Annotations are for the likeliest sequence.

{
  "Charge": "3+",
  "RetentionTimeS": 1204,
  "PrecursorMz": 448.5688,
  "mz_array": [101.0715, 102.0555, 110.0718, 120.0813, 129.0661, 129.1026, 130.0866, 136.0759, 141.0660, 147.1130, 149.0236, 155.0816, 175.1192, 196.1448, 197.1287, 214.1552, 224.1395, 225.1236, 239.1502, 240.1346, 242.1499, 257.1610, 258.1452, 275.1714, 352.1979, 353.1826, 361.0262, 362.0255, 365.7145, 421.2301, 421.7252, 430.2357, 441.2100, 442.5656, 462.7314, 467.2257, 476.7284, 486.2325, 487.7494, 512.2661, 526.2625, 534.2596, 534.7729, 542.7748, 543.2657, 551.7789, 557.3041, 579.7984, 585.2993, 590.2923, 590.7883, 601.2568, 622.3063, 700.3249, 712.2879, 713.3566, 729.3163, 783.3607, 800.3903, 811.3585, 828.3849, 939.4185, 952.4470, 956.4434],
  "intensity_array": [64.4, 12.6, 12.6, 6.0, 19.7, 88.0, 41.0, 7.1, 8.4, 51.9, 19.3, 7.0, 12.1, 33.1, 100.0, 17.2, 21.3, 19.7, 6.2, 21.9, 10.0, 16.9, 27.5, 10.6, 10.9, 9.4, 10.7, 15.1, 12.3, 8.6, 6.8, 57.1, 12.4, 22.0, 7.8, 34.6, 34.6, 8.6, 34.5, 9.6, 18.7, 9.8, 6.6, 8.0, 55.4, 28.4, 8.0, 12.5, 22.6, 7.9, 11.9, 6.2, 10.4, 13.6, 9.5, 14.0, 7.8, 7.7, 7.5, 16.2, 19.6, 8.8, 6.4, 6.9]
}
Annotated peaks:
147.1130	y1+
275.1714	y2+
365.7145	y6++
430.2357	y7++
487.7494	y8++
551.7789	y9++
242.1499	b2+
129.1026	y1-H2O+
130.0866	y1-NH3+
257.1610	y2-H2O+
258.1452	y2-NH3+
421.2301	y7-H2O++
421.7252	y7-NH3++
542.7748	y9-H2O++
543.2657	y9-NH3++
224.1395	b2-H2O+
225.1236	b2-NH3+
352.1979	b3-H2O+
353.1826	b3-NH3+
467.2257	b4-H2O+
441.2100	b7-H2O++
952.4470	b8-H2O+
476.7284	b8-H2O++
526.2625	b9-H2O++
590.2923	b10-H2O++
590.7883	b10-NH3++
101.0715	a1+
214.1552	a2+
442.5656	precursor-H2O+++
486.2325	int EREA
102.0555	imm E
Matches:
1. QLQDEREAVQK [0.99]
Error: +0.4 ppm
Matched intensity: 61%
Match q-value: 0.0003
Precursor neutral mass: 1342.685 Da
Order taken from the database: Q1-L2, R6-V9

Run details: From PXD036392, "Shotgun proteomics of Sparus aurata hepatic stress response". Material from Sparus aurata was analysed. Liver proteins extracted in urea/thiourea/CHAPS, cleaned up, SP3 digestion with Trypsin/LysC; 500 ng peptides on nanoLC (50 cm C18 EASY-Spray) coupled to Q Exactive, positive-mode DDA top-10 HCD, label-free. Recorded for this sample: material: liver; trial: overcrowding; time: 54 days. The proteins underwent trypsin digestion. Instrument used: Q Exactive.